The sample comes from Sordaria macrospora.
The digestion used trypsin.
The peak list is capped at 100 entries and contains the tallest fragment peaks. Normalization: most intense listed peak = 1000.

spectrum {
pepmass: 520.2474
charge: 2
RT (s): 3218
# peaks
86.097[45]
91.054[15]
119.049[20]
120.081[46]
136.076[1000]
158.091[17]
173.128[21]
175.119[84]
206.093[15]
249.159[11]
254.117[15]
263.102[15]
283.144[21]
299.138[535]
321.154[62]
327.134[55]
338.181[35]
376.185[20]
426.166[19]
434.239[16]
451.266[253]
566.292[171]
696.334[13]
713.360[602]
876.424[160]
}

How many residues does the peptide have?
Number of residues: 7.

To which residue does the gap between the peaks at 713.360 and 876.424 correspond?
Difference 163.064, in line with tyrosine (Y) (residue mass 163.063).

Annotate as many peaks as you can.
175.119 [y1 +R] | 338.181 [y2 +Y] | 451.266 [y3 +I] | 566.292 [y4 +D] | 713.360 [y5 +F] | 876.424 [y6 +Y] | 327.134 [b2 +YY] | 158.091 [y1-NH3] | 321.154 [y2-NH3] | 434.239 [y3-NH3] | 696.334 [y5-NH3] | 299.138 [a2] | 263.102 [int. FD] | 376.185 [int. FDI] | 426.166 [int. YFD] | 86.097 [imm(L/I)] | 120.081 [imm(F)] | 136.076 [imm(Y)]

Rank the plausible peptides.
YYFDIYR
Est. probability: 0.99
Alternative assignments: none in contention

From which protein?
Calcineurin-like phosphoesterase domain-containing protein (SMACR_01344, A0A8S8ZXE6), residues 110 to 116.

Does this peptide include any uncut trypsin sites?
Count: 0.